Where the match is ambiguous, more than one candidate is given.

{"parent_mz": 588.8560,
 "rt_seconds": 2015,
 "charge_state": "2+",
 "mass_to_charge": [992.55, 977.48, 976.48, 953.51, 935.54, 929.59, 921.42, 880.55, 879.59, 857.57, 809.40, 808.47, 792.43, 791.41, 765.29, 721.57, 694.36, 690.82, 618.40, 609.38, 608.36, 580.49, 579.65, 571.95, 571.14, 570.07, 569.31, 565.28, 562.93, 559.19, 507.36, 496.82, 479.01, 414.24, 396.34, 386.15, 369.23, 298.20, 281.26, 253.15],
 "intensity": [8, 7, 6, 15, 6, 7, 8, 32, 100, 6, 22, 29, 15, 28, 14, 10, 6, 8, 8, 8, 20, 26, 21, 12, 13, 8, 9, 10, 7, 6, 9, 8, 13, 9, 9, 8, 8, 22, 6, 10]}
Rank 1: YK(+6.02)ASIAALEAK(+6.02)
Confidence: 99%
Alternative assignments: none found
Molecular formula: C41[13C]12H89N13O16
Calculated mass: 1175.6953 Da
Precursor error: +1.8 ppm
Bonds covered: 6 of 10
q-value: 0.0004
Taxon: Mus musculus
Observed mass: 1175.697 Da
Stretches of unproven order: A6-E9, A10-K11
Fragment matches: 608.36 y6; 721.57 y7; 808.47 y8; 879.59 y9; 507.36 y10 2+; 298.20 b2; 369.23 b3; 569.31 b5; 953.51 b9; 791.41 y8-NH3; 281.26 b2-NH3; 694.36 b7-NH3; 935.54 b9-H2O; 579.65 precursor-H2O 2+; 609.38 y6 isotope; 792.43 y8-NH3 isotope; 880.55 y9 isotope

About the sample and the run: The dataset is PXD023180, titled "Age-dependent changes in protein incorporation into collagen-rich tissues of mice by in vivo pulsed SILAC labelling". Organism of origin: Mus musculus. The sample: treatment: pulsed SILAC heavy lysine diet. The proteins underwent trypsin digestion. Fragmentation technique: CID. Fragment masses are of low resolution, good to about 0.5 m/z.